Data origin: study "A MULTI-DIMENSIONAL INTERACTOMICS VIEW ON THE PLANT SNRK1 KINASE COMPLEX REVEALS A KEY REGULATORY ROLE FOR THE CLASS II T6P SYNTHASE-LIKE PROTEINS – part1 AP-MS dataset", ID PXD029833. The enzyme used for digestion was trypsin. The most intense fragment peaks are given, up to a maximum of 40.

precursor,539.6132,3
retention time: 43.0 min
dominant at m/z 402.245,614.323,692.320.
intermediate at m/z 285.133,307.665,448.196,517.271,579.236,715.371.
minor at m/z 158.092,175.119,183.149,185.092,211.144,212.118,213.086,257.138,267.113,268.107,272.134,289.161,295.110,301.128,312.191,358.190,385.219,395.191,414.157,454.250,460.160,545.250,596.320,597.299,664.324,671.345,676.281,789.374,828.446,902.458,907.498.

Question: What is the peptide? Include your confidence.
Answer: FHYMLPLTPDLGGR, 99%

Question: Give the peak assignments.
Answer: [(614.323, "y6"), (402.245, "y4"), (692.320, "b5"), (517.271, "y5"), (448.196, "b3"), (285.133, "b2"), (307.665, "y6 2+"), (579.236, "b4"), (715.371, "y7"), (213.086, "internal PD"), (664.324, "a5"), (907.498, "y9-H2O"), (289.161, "y3"), (789.374, "b6"), (902.458, "b7"), (545.250, "internal HYML"), (312.191, "internal PLT"), (454.250, "y9-H2O 2+"), (257.138, "a2"), (211.144, "internal LP"), (395.191, "b6 2+"), (301.128, "internal HY"), (295.110, "internal YM"), (183.149, "internal LP-CO"), (597.299, "y6-NH3"), (358.190, "y7 2+"), (267.113, "internal YM-CO"), (175.119, "y1"), (185.092, "internal PD-CO"), (272.134, "y3-NH3"), (385.219, "y4-NH3"), (828.446, "y8"), (158.092, "y1-NH3")]

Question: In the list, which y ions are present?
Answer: y1, y3, y4, y5, y6, y7 and y8.

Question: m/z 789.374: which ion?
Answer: It is b6 at m/z 789.374: the first 6 residues (FHYMLP), charge 1+.

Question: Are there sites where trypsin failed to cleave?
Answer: No missed sites.